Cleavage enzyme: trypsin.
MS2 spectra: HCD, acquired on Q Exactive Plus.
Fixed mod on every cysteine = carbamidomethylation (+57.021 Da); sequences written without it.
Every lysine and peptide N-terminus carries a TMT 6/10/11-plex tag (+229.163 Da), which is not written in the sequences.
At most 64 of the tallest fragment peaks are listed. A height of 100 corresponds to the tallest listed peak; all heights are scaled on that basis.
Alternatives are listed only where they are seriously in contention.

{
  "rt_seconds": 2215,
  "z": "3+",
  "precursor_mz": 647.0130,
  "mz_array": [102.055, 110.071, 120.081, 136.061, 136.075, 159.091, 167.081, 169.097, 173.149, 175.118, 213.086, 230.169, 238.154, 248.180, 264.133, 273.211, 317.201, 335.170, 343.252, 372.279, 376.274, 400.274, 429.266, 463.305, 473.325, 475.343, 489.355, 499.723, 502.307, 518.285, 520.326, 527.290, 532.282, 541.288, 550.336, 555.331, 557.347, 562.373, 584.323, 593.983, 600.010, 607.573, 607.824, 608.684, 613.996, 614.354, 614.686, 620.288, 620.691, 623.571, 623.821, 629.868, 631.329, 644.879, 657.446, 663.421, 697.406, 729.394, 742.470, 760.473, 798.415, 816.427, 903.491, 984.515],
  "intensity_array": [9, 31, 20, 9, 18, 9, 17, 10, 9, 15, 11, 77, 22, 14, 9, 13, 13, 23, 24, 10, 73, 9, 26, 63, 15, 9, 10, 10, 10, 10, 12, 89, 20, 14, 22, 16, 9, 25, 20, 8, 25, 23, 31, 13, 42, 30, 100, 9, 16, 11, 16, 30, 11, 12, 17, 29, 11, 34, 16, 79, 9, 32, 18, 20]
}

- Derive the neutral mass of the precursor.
  It is 1938.017 Da, since (m/z − 1.00728) × 3 gives that value.

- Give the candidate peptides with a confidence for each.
  LPDSSSVS(ph)PPTVSK (prob. 98%)

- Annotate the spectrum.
  y1	376.27
y2	463.31
y3	562.37
y4	663.42
y5	760.47
y6++	429.27
b1	343.25
b3	555.33
b5	729.39
b6	816.43
b6-H2O	798.42
b8-H3PO4	984.52
precursor-H3PO4+++	614.35
tag ion	230.17

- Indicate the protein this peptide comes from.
  Myocardin-related transcription factor B isoform X1 (mrtfbb, A0AB32TL33), residues 239 to 252.

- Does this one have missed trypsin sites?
  Zero missed sites.